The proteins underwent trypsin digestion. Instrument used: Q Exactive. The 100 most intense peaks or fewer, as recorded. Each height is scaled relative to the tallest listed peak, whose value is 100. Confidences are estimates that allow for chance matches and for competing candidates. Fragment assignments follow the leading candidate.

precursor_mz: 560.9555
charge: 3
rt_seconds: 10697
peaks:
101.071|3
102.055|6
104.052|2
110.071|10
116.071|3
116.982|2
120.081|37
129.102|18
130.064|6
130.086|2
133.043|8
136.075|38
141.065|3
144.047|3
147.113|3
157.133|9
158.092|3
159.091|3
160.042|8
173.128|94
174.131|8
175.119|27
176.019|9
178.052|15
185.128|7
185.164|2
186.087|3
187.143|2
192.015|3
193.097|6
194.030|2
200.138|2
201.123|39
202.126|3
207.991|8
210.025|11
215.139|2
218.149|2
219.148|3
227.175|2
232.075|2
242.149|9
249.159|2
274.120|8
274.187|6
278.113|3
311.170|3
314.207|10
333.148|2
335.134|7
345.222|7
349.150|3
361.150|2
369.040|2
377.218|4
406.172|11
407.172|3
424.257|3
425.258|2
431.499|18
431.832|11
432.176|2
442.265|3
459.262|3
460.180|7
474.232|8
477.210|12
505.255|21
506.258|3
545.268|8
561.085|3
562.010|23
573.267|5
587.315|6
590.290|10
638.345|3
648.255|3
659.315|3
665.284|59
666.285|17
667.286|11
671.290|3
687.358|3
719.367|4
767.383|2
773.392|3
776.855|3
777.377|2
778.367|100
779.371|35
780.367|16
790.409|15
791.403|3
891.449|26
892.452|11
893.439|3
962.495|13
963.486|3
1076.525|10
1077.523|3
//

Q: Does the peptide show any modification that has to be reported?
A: Yes. Modification(s): carbamidomethylation on C11 and carbamidomethylation on C12.

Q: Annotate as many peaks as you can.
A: 175.119 = y1, 274.187 = y2, 345.222 = y3, 505.255 = y4, 665.284 = y5, 333.148 = y5++, 778.367 = y6, 891.449 = y7, 962.495 = y8, 1076.525 = y9, 201.123 = b2, 314.207 = b3, 442.265 = b5, 719.367 = b7, 790.409 = b8, 158.092 = y1-NH3, 648.255 = y5-NH3, 424.257 = b5-H2O, 587.315 = b6-H2O, 173.128 = a2, 157.133 = int(IA-CO), 185.128 = int(IA), 186.087 = int(NA), 227.175 = int(II), 232.075 = int(C(+57.02)A), 242.149 = int(IAG), 274.120 = int(LC(+57.02)), 278.113 = int(YN), 335.134 = int(GYN), 349.150 = int(YNA), 406.172 = int(AGYN), 133.043 = imm C(cam), 136.075 = imm Y, 174.131 = a2 M+1, 202.126 = b2 M+1, 407.172 = int(AGYN) M+1, 506.258 = y4 M+1, 666.285 = y5 M+1, 667.286 = y5 M+2, 779.371 = y6 M+1, 892.452 = y7 M+1, 1077.523 = y9 M+1

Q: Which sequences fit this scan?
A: SIIAGYNAILC(+57.02)C(+57.02)AVR - very strong

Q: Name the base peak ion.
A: m/z 778.367 represents y6, namely the last 6 residues (LCCAVR), charge 1+.

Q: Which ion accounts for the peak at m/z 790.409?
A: Peak at m/z 790.409, assigned b8: the first 8 residues (SIIAGYNA), charge 1+.

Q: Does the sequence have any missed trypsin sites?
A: Count: 0.

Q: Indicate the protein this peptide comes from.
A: Myosin-binding protein C, cardiac-type (Mybpc3, O70468, Mus musculus), residues 1187 to 1201.